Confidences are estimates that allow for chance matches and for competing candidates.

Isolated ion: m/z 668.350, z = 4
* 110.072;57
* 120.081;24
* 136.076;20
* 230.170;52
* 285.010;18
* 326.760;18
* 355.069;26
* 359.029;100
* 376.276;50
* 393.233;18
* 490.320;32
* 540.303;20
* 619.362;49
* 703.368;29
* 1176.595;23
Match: [TMT6plex]-YFYPSAAFIHQALSEPENK[TMT6plex] - strong
Modified residues: a TMT 6/10/11-plex tag on the N-terminus and a TMT 6/10/11-plex tag on K19 | Molecular formula: C120[13C]8H186N26[15N]2O34 | Explained intensity: 70% | Bond coverage: 7 of 18 | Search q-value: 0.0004 | Species: Danio rerio | Stretches of unproven order: P4-F8, I9-P16
Assignments: 110.072 -> imm(H), 120.081 -> imm(F), 136.076 -> imm(Y), 230.170 -> cleaved tag, 376.276 -> y1, 393.233 -> b1, 490.320 -> y2, 540.303 -> b2, 619.362 -> y3, 703.368 -> b3, 1176.595 -> b8

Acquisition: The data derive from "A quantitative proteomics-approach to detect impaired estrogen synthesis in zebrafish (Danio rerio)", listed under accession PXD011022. The sample material stems from Danio rerio. Recorded for this sample: material: testis; time: 21 days exposure. Protease used: trypsin. The spectra were recorded on Q Exactive.